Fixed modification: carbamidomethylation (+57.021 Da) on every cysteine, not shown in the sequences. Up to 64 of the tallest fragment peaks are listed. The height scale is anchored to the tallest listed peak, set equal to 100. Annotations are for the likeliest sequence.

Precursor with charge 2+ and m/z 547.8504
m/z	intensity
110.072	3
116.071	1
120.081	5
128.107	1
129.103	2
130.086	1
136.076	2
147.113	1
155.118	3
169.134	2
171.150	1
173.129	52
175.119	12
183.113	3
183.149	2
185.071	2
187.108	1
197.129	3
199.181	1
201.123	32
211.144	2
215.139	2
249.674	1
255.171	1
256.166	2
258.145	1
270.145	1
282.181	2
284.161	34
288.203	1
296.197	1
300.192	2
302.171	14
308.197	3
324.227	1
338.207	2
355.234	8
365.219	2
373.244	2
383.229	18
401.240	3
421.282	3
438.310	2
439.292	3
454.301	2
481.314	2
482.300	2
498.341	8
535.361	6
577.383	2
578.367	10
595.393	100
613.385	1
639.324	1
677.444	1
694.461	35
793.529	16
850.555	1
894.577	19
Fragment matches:
mz,ion
175.12,y1 +R
288.20,y2 +L
498.34,y4 +PL
595.39,y5 +P
694.46,y6 +V
793.53,y7 +V
894.58,y8 +T
201.12,b2 +SL
302.17,b3 +T
401.24,b4 +V
481.31,y4-NH3
578.37,y5-NH3
183.11,b2-H2O
284.16,b3-H2O
383.23,b4-H2O
482.30,b5-H2O
173.13,a2
373.24,a4
169.13,internal VP-CO
183.15,internal PL-CO
197.13,internal VP
211.14,internal PL
215.14,internal LT
282.18,internal TVV-H2O
296.20,internal VVP
300.19,internal TVV
308.20,internal PPL
324.23,internal PLL
421.28,internal PPLL
Putative IDs:
1) SLTVVPPLLR [secure]
Mods: none; Elemental formula: C51H91N13O13; Calculated monoisotopic mass: 1093.6859 Da; Precursor error: +0.3 ppm; Share of listed intensity explained: 86%; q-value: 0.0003; Observed mass: 1093.686 Da; Stretches of unproven order: S1-L2, P7-L8

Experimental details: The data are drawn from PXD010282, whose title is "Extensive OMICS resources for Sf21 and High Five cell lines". Organisms in this study: Spodoptera frugiperda and Trichoplusia ni. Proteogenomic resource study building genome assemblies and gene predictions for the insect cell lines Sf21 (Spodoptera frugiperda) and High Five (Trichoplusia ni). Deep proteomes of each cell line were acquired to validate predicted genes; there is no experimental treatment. Sample details: strain: Sf21; material: cells; extract: tryptic peptides, high pH reversed-phase prefractionated; method: MaxQuant Andromeda peak list, HCD FTMS. Protease: trypsin. Fragments with a clear isotope pattern were recalculated as singly charged ions.